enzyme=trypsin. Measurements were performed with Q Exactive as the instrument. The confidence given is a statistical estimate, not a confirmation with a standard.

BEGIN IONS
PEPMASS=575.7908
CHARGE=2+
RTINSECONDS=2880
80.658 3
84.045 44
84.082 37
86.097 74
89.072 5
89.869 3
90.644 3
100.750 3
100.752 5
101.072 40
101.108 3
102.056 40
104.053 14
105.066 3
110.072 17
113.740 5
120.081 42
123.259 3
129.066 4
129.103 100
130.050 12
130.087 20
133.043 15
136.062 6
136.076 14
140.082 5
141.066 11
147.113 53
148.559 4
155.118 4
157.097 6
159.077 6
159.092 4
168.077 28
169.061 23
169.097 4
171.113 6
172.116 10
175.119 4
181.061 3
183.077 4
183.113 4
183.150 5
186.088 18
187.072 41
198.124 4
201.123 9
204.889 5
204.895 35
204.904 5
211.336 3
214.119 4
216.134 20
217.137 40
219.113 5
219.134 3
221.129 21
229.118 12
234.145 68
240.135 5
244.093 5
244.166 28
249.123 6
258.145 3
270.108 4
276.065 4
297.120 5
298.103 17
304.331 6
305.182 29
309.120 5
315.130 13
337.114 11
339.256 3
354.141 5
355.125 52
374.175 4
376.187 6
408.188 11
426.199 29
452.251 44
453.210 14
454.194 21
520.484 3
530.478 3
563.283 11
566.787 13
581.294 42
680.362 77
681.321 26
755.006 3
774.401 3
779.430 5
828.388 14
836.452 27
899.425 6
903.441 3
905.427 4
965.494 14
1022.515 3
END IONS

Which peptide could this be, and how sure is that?
QGEGVVEFASK - 99%

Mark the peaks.
147.113: y1
234.145: y2
305.182: y3
452.251: y4
581.294: y5
680.362: y6
779.430: y7
836.452: y8
965.494: y9
1022.515: y10
186.088: b2
315.130: b3
129.103: y1-H2O
130.087: y1-NH3
216.134: y2-H2O
563.283: y5-H2O
168.077: b2-H2O
169.061: b2-NH3
297.120: b3-H2O
298.103: b3-NH3
354.141: b4-H2O
355.125: b4-NH3
453.210: b5-H2O
454.194: b5-NH3
681.321: b7-H2O
828.388: b8-H2O
899.425: b9-H2O
101.072: a1
566.787: parent-H2O²⁺
141.066: int. AS-H2O
157.097: int. GV
159.077: int. AS
187.072: int. GE
201.123: int. VE-CO
219.113: int. FA
229.118: int. VE
244.093: int. GEG
376.187: int. VEF
84.045: imm E-H2O
84.082: imm K-NH3
101.108: imm K
102.056: imm E
120.081: imm F

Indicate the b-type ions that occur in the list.
b2 and b3.

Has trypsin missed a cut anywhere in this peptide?
Zero missed sites.

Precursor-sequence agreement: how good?
We calculate m/z 575.7906, so the error is +0.4 ppm.

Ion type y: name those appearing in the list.
y1, y2, y3, y4, y5, y6, y7, y8, y9 and y10.